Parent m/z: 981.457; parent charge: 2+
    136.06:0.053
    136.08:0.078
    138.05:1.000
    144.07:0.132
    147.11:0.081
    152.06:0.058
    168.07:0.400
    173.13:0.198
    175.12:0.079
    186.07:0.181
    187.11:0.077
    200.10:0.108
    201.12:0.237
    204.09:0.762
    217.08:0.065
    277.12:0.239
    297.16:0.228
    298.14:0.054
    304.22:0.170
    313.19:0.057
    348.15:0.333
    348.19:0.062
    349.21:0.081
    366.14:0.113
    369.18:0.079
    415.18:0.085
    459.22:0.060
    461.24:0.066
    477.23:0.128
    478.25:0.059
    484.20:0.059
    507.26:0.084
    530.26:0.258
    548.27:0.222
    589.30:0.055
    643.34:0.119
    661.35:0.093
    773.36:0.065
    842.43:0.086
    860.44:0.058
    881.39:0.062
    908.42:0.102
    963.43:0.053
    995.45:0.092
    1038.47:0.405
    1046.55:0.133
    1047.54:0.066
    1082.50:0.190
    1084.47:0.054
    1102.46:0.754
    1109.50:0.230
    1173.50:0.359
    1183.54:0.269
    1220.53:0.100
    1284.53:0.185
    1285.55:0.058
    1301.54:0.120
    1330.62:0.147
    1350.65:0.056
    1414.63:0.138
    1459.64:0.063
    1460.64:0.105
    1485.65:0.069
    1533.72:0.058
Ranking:
- TVFEALQAPAC[Carboxymethyl]HENM[Oxidation]VK: 0.99
Elemental formula: C84H132N22O28S2
Monoisotopic mass: 1960.9023 Da
Backbone bonds with an ion: 10 of 16
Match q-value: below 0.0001
Annotated peaks: {"147.11": "y(1)", "507.26": "y(4)", "773.36": "y(6)", "1102.46": "y(9)", "1173.50": "y(10)", "1414.63": "y(12)", "881.39": "y(15)++", "201.12": "b(2)", "348.19": "b(3)", "477.23": "b(4)", "548.27": "b(5)", "661.35": "b(6)", "860.44": "b(8)", "1038.47": "y(9)-CH4SO", "1109.50": "y(10)-CH4SO", "1284.53": "y(11)-NH3", "1350.65": "y(12)-CH4SO", "459.22": "b(4)-H2O", "530.26": "b(5)-H2O", "643.34": "b(6)-H2O", "842.43": "b(8)-H2O", "173.13": "a(2)", "297.16": "internal QAP", "313.19": "internal ALQ", "348.15": "internal FEA", "461.24": "internal FEAL"}

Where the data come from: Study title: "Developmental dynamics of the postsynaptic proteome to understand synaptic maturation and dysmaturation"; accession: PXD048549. The study's record names Callithrix jacchus and Mus musculus. The study tracks how the protein composition of the postsynaptic density changes during brain development in mice (2 to 12 weeks) and common marmosets (0 to 24 months) using label-free proteomics of purified postsynaptic density fractions. This dataset holds a single marmoset brain run, so it supports no within-dataset comparison. Experimental condition: health: normal; time: adult; extract: postsynaptic density fraction. The digestion used trypsin. Acquisition: HCD on Q Exactive HF-X.